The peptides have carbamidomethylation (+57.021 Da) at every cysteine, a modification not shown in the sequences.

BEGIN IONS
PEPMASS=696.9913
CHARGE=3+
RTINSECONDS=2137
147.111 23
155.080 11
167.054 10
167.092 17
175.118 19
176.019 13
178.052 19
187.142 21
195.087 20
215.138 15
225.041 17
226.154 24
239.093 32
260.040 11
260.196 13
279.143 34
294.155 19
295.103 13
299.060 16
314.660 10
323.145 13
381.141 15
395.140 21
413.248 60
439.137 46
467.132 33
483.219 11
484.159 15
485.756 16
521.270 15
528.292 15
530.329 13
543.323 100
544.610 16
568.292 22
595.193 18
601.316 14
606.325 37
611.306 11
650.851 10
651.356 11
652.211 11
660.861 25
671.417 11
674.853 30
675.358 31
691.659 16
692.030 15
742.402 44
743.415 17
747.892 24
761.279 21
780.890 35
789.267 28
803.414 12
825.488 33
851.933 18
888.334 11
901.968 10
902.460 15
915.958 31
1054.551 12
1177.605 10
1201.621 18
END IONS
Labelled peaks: {"175.12": "y1+ +R", "543.32": "y5+", "671.42": "y6+ +K", "825.49": "y8+ +GP", "413.25": "y8++", "1054.55": "y10+ +ND", "1201.62": "y11+ +F", "601.32": "y11++", "650.85": "y12++ +V", "747.89": "y14++ +GH", "803.41": "y15++ +Q(-nh3)", "484.16": "b4+", "595.19": "b5+ +Q(-nh3)", "652.21": "b6+ +G", "789.27": "b7+ +H", "395.14": "b7++", "888.33": "b8+ +V", "761.28": "a7+", "294.16": "int(GHV)", "651.36": "y12++ iso1"}
Top candidate: CEGHQ(-nh3)GHVFNDGPKPTGLR
Confidence in the match: 75%
Measured neutral mass: 2087.952 Da

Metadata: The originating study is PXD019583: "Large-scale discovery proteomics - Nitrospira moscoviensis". The specimen is from Nitrospira moscoviensis. The protein sample was treated with trypsin for digestion. Instrument for these spectra: Q Exactive.